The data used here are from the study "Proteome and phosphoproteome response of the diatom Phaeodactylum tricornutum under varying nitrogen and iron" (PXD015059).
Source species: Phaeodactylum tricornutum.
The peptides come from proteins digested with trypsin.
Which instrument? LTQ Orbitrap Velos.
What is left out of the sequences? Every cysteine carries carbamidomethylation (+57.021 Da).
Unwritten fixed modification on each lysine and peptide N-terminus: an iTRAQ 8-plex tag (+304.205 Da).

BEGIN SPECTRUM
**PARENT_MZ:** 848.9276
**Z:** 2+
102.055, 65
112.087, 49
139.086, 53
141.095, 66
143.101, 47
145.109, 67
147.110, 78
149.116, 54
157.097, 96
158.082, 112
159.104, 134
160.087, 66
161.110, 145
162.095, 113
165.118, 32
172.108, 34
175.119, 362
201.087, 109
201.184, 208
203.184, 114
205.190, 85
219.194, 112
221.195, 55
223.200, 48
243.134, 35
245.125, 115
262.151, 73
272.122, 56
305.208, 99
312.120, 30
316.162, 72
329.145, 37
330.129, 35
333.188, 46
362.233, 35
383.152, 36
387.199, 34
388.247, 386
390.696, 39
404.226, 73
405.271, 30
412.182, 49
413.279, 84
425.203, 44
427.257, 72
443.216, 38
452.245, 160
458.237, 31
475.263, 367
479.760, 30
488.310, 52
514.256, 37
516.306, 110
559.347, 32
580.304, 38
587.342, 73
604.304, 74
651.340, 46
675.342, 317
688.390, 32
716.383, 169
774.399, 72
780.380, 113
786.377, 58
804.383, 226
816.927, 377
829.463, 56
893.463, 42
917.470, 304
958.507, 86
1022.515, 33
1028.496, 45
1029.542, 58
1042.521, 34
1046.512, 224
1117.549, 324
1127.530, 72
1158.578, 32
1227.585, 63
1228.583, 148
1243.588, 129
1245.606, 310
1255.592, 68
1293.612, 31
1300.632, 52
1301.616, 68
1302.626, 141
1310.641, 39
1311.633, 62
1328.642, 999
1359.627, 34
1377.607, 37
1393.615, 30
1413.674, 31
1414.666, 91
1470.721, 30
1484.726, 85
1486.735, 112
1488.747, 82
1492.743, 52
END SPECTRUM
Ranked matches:
1. M(+15.99)QAEIEAEAAASR (99%)
Calculated monoisotopic mass: 1695.8405 Da
Precursor mass error: +0.1 ppm
Bond coverage: 12 of 12
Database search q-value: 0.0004
Observed mass: 1695.841 Da
Order taken from the database: none
Peak labels: precursor-64^2 = 816.927 | y5 = 475.263 | y1 = 175.119 | y11 = 1117.549 | y7 = 675.342 | y12 = 1245.606 | y9 = 917.470 | y8 = 804.383 | y10 = 1046.512 | b4-64 = 716.383 | b1 = 452.245 | y12-17 = 1228.583 | y2-17 = 245.125 | b4 = 780.380 | b2-64 = 516.306 | y6 = 604.304 | b3-64 = 587.342 | y4 = 404.226 | y2 = 262.151 | y3-17 = 316.162 | immonium E = 102.055 | y12-18 = 1227.585 | y8-18 = 786.377 | internal AEA = 272.122 | immonium R-17 = 112.087 | b3 = 651.340 | y3 = 333.188 | y10-18 = 1028.496 | b5 = 893.463 | internal AEIE = 443.216 | b2 = 580.304 | internal QAE = 329.145 | internal EAE = 330.129 | y4-17 = 387.199 | b6 = 1022.515 | y5-17 = 458.237 | internal EAE-18 = 312.120